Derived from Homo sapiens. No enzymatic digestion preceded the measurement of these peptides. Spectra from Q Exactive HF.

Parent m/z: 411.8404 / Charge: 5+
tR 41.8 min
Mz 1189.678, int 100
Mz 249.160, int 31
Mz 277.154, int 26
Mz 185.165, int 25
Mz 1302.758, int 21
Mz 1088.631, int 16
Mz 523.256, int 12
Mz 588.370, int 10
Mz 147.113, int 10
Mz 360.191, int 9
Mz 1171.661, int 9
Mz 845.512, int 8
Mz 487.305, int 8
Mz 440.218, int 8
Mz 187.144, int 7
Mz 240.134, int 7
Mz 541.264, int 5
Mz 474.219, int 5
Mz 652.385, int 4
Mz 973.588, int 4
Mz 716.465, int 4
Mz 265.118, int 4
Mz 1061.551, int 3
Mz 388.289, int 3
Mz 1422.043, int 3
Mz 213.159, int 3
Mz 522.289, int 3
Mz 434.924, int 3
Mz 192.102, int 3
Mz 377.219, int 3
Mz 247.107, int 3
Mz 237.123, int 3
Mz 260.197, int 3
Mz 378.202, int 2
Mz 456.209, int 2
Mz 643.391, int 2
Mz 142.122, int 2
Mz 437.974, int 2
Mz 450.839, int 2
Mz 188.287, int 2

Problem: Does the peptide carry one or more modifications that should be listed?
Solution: Nope.

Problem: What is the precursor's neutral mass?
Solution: 2054.166 Da, where the mass equals 5 times (m/z − 1.00728).

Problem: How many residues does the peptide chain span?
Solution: 17 residues.

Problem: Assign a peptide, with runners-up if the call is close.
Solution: {"YLYTLVITDKEKAEKLK": "99%"}

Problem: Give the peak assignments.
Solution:
147.11  y1 +K
260.20  y2 +L
388.29  y3 +K
588.37  y5 +AE
716.47  y6 +K
845.51  y7 +E
487.31  y8^2 +K
1088.63  y9 +D
1189.68  y10 +T
1302.76  y11 +I
434.92  y11^3
277.15  b2 +YL
440.22  b3 +Y
541.26  b4 +T
1171.66  y10-18
523.26  b4-18
249.16  a2
185.17  int LV-28
213.16  int LV
237.12  int YT-28
247.11  int YT-18
265.12  int YT
360.19  int LYT-18
378.20  int LYT
474.22  int TDKE

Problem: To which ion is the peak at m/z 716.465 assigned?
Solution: m/z 716.465 is labelled y6, which refers to the last 6 residues (KAEKLK), charge 1+.

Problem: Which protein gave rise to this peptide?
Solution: Large ribosomal subunit protein eL38 (RPL38, P63173), residues 41 to 57.